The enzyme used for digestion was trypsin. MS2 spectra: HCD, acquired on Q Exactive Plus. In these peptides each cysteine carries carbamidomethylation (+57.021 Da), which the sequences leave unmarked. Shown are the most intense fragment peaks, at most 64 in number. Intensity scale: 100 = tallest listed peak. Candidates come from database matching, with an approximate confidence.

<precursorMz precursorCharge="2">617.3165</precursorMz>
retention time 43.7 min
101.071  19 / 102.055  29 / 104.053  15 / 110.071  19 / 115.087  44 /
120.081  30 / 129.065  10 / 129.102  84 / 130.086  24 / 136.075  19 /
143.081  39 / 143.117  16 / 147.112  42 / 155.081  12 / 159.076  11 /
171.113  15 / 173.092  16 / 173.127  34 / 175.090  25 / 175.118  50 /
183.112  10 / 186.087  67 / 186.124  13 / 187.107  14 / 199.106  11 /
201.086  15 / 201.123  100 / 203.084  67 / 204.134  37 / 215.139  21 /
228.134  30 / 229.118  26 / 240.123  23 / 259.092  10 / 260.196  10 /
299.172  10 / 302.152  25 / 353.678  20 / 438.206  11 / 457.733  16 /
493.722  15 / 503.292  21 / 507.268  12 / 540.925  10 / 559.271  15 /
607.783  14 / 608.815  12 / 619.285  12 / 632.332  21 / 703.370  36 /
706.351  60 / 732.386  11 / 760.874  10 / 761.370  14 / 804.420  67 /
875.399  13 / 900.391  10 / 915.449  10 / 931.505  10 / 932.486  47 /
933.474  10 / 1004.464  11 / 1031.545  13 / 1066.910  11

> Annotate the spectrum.
175.12 [y1], 503.29 [y5], 632.33 [y6], 703.37 [y7], 804.42 [y8], 1031.55 [y10], 203.08 [b2], 302.15 [b3], 915.45 [y9-NH3], 457.73 [y9-H2O^2], 507.27 [y10-H2O^2], 175.09 [a2], 228.13 [int(GGL)], 299.17 [int(AVQ)], 101.07 [imm(Q)], 104.05 [imm(M)]

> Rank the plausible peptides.
MAVQTAQ[Deamidated]TGGLR, confident, 99%

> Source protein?
CCHC-type domain-containing protein (Mp_1g02250, A0AAF6AKN3), residues 130 to 141 (not unique: other genes encoding it, 1).

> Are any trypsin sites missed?
There are none.

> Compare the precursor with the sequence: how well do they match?
The m/z should be 617.3164 in theory, so the error is +0.1 ppm.

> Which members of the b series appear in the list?
b2 and b3.